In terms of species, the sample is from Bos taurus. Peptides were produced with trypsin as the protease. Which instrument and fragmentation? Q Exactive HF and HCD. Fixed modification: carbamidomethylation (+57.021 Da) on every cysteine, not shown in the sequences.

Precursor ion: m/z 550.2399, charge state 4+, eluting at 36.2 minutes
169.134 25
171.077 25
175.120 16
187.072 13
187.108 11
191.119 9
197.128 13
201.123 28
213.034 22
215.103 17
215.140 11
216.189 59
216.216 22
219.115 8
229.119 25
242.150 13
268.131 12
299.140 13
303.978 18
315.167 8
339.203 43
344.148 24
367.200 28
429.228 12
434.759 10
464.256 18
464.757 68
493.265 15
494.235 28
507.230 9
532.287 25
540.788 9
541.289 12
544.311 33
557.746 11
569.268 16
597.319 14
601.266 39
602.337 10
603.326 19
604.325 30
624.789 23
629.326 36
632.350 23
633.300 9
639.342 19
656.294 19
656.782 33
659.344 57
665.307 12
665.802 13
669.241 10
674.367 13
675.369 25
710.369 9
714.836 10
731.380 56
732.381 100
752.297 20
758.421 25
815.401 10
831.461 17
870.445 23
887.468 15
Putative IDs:
1) YGDGEFTVQSTTGHCVHM[Oxidation]R - 90%
Modified residues: oxidation on M18 | Precursor error: -0.5 ppm | Intensity explained: 13% | Cleavages seen: 6 of 18 | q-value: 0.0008 | Source protein: Heterogeneous nuclear ribonucleoprotein F (HNRNPF, Q5E9J1) | Taxon: Bos taurus | Observed mass: 2196.930 Da
Ion assignments:
169.134 25 ?
171.077 25 ?
175.120 16 y1
187.072 13 ?
187.108 11 ?
191.119 9 ?
197.128 13 ?
201.123 28 ?
213.034 22 ?
215.103 17 ?
215.140 11 ?
216.189 59 ?
216.216 22 ?
219.115 8 ?
229.119 25 ?
242.150 13 ?
268.131 12 ?
299.140 13 ?
303.978 18 ?
315.167 8 ?
339.203 43 ?
344.148 24 ?
367.200 28 ?
429.228 12 ?
434.759 10 ?
464.256 18 ?
464.757 68 ?
493.265 15 ?
494.235 28 ?
507.230 9 y8++
532.287 25 ?
540.788 9 ?
541.289 12 ?
544.311 33 ?
557.746 11 y9++
569.268 16 y10-CH4SO++
597.319 14 ?
601.266 39 y10++
602.337 10 ?
603.326 19 ?
604.325 30 ?
624.789 23 ?
629.326 36 ?
632.350 23 ?
633.300 9 ?
639.342 19 ?
656.294 19 y11-H2O++
656.782 33 y11-NH3++
659.344 57 ?
665.307 12 ?
665.802 13 ?
669.241 10 b6
674.367 13 ?
675.369 25 ?
710.369 9 ?
714.836 10 y12++
731.380 56 ?
732.381 100 ?
752.297 20 b7-H2O
758.421 25 ?
815.401 10 ?
831.461 17 ?
870.445 23 ?
887.468 15 ?